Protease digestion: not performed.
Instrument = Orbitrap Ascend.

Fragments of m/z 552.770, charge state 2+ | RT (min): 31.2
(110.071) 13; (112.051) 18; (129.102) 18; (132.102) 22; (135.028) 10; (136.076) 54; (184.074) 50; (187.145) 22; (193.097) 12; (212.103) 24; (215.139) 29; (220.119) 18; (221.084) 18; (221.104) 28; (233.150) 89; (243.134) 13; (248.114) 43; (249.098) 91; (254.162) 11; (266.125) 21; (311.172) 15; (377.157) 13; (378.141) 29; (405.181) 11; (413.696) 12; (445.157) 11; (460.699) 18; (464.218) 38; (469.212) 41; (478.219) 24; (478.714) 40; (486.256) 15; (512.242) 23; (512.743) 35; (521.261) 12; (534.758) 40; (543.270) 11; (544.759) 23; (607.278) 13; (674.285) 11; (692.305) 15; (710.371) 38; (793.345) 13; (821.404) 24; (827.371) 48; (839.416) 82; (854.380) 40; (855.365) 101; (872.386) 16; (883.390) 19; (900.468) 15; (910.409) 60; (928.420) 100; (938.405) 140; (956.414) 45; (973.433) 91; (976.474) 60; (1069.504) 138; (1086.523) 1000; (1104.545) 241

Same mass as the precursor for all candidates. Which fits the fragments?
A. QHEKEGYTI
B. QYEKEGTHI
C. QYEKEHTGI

The answer is A. Ion matches (b and y): 8 for A, 3 for B and 3 for C.

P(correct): 99%
Peak labels: b7-NH3 = 855.365, b2-NH3 = 249.098, b8 = 973.433, y2 = 233.150, y7 = 839.416, y8 = 976.474, imm. Y = 136.076, b8-NH3 = 956.414, b2-H2O = 248.114, b7-H2O = 854.380, b8-NH3++ = 478.714, y6 = 710.371, b3-NH3 = 378.141, y2-H2O = 215.139, b8-H2O++ = 478.219, y7-H2O = 821.404, y1 = 132.102, b2 = 266.125, b7 = 872.386, b6-NH3 = 692.305, imm. H = 110.071, b3-H2O = 377.157